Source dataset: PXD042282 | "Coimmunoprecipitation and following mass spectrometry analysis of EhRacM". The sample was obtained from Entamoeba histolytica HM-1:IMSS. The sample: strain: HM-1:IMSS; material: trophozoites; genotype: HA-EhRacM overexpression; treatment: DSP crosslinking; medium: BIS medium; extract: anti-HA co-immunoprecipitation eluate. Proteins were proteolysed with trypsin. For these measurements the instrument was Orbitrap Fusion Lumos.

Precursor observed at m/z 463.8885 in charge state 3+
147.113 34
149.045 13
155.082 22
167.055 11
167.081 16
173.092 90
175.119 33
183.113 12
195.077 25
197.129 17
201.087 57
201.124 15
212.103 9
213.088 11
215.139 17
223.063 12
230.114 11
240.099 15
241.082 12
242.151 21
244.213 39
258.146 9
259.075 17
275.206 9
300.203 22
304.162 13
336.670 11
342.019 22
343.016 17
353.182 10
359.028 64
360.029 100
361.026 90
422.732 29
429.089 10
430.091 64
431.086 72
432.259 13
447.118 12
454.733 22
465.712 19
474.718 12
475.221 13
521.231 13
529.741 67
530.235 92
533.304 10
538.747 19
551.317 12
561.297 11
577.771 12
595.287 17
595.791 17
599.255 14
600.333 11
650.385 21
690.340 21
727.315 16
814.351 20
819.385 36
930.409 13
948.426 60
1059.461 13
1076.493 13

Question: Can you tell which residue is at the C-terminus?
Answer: Arginine, written R.

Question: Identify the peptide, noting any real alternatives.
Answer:
  AEIQEEEEKER (0.99)

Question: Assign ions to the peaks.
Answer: a2 (173.09), y1 (175.12), b2 (201.09), y2 (304.16), y5-18(2+) (336.67), y3 (432.26), y7-18(2+) (465.71), y7(2+) (474.72), y7(2+)+i (475.22), y8-18(2+) (529.74), y8-17(2+) (530.24), y8(2+) (538.75), y4 (561.30), y9(2+) (595.29), y9(2+)+i (595.79), y5 (690.34), y6 (819.39), y7-18 (930.41), y7 (948.43), y8-17 (1059.46), y8 (1076.49)

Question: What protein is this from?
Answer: Uncharacterized protein (EHI_057830, C4M703), residues 306 to 316.

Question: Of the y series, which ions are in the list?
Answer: y1, y2, y3, y4, y5, y6, y7, y8 and y9.